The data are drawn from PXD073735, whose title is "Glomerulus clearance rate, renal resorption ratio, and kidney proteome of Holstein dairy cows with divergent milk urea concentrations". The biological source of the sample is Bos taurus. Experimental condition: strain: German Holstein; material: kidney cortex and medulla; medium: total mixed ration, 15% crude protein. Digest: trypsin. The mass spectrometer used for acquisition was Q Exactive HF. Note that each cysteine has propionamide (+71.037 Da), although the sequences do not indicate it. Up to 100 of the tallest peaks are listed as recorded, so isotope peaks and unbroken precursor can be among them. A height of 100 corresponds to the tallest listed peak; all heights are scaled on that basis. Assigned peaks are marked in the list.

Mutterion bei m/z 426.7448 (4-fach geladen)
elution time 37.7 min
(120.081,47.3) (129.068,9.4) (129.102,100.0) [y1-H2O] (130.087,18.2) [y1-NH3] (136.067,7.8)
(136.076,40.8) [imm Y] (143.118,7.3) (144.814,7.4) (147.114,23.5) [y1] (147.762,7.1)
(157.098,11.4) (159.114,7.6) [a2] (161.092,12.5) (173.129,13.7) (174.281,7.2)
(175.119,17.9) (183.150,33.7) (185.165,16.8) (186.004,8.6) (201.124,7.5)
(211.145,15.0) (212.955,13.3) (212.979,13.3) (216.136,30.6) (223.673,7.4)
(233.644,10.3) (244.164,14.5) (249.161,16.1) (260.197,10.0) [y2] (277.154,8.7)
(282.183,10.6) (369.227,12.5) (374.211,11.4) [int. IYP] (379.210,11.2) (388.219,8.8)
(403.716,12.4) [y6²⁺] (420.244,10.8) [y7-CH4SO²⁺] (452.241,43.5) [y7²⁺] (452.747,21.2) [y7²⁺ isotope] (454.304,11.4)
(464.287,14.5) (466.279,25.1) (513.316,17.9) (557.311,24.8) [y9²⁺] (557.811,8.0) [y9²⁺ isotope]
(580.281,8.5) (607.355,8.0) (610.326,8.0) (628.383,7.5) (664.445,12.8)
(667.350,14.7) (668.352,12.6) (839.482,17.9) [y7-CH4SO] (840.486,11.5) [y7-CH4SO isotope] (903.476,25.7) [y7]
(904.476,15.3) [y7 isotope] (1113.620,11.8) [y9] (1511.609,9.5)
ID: VSKIYPLPHM[Oxidation]YVIK
Chance of being right: 90%
Calculated mass: 1702.9480 Da
Explained intensity: 43%
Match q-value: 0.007
Neutral mass: 1702.950 Da
Order not fixed by the main ion series: V1-Y5, P6-L7, H9-V12